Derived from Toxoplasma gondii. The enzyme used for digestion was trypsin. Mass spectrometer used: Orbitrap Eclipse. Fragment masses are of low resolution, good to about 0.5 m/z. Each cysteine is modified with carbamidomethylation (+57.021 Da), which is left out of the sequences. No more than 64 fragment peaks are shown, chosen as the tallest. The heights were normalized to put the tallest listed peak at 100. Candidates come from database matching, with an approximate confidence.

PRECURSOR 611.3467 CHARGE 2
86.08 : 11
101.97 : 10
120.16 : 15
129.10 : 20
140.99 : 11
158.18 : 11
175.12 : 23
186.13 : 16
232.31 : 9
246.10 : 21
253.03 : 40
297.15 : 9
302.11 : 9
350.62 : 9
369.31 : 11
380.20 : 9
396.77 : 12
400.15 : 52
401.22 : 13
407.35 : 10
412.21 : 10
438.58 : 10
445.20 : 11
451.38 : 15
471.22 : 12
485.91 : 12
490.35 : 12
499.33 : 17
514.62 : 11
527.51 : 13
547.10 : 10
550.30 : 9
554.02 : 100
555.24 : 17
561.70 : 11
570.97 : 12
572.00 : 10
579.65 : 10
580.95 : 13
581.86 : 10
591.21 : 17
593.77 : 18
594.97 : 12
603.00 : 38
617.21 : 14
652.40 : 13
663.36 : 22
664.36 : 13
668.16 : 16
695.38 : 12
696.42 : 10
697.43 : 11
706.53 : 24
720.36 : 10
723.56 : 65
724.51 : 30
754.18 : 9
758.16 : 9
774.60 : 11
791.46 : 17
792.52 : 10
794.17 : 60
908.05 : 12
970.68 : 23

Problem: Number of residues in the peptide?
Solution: Residues: 10.

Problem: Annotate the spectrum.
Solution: 175.12 [y1], 527.51 [y4], 723.56 [y6], 554.02 [y9^2], 253.03 [b2], 400.15 [b3], 499.33 [b4], 695.38 [b6], 158.18 [y1-17], 706.53 [y6-17], 471.22 [a4], 120.16 [imm F], 401.22 [b3 iso1], 724.51 [y6 iso1]

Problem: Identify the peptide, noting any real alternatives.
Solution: DHFVPVPVRR [high, 99%]

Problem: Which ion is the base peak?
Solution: It is y9^2 at m/z 554.02: the last 9 residues (HFVPVPVRR), charge 2+.

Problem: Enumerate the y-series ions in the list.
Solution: y1, y4, y6 and y9.